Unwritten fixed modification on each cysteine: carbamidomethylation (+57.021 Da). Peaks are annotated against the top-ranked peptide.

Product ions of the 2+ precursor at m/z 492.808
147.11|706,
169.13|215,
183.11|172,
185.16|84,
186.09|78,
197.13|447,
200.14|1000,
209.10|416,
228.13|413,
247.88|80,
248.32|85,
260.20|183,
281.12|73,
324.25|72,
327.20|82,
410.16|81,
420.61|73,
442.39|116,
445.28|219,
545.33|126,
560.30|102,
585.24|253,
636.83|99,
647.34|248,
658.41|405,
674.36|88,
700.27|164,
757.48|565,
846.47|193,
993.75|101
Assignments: 147.11 y1+ +K, 260.20 y2+ +I, 545.33 y5+ +GDI, 658.41 y6+ +L, 757.48 y7+ +V, 228.13 b2+ +NL, 327.20 b3+ +V, 200.14 a2+
Best match: NLVLGDIIK - 99%
Chemical formula: C45H81N11O13
Monoisotopic mass: 983.6015 Da
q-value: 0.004
Protein's organism: Caenorhabditis elegans
Cleavage: one end was not made by the enzyme
Stretches of unproven order: N1-L2, G5-I7

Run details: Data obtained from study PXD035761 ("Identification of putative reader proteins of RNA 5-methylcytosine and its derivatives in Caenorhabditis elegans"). The specimen is from Caenorhabditis elegans. Recorded for this sample: material: whole worm lysate, RNA bait pulldown; time: gravid adult; medium: NGM plates with E. coli HB101. Digestion: trypsin. MS/MS acquired on Q Exactive. Fragment m/z values are singly charged equivalents where a charge could be assigned, and as recorded otherwise.